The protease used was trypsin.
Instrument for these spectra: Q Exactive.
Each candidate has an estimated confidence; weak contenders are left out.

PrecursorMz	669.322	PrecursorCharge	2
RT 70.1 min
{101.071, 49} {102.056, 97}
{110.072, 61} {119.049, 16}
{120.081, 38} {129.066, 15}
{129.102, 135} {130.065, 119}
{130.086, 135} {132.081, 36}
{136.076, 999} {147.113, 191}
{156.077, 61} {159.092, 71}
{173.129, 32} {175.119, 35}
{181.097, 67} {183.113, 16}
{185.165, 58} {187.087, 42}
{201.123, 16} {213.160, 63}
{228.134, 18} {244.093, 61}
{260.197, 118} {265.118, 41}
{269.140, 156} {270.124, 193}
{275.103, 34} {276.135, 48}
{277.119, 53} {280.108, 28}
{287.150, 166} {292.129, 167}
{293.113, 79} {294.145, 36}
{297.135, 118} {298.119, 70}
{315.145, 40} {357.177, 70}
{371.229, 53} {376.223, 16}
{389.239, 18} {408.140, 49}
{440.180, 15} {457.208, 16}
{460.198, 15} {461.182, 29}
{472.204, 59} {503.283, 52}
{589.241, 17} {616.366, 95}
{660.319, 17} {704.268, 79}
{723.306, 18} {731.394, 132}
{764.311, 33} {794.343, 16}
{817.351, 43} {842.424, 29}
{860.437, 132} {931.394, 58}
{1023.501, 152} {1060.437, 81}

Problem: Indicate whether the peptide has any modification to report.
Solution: None.

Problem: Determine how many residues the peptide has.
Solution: Residue count: 10.

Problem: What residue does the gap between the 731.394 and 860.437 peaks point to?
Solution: Spacing 129.043 -> glutamate (E), residue mass 129.043.

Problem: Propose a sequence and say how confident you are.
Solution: QWYEDLNEIK, probability 0.99

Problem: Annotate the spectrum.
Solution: 136.076 = imm Y, 147.113 = y1, 287.150 = a2, 1023.501 = y8, 130.086 = y1-NH3, 129.102 = y1-H2O, 731.394 = y6, 860.437 = y7, 260.197 = y2, 297.135 = b2-H2O, 102.056 = imm E, 616.366 = y5, 1060.437 = b8-H2O, 704.268 = b5-H2O, 293.113 = YE internal, 159.092 = imm W, 357.177 = LNE internal, 298.119 = b2-NH3, 244.093 = NE internal, 472.204 = EDLN internal, 931.394 = b7-H2O, 371.229 = y3-H2O, 503.283 = y4, 101.071 = a1, 408.140 = YED internal, 817.351 = b6-H2O, 265.118 = YE-CO internal, 315.145 = b2, 275.103 = YE-H2O internal, 461.182 = b3-NH3, 842.424 = y7-H2O, 389.239 = y3, 228.134 = LN internal, 589.241 = b4-H2O, 660.319 = precursor-H2O²⁺, 460.198 = b3-H2O

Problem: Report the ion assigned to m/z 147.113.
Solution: Assignment for m/z 147.113: y1, i.e. the last residue (K), charge 1+.

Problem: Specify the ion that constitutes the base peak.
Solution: The identity of the m/z 136.076 peak is imm Y: the immonium ion of tyrosine.

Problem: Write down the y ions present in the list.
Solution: y1, y2, y3, y4, y5, y6, y7 and y8.

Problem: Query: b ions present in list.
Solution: b2.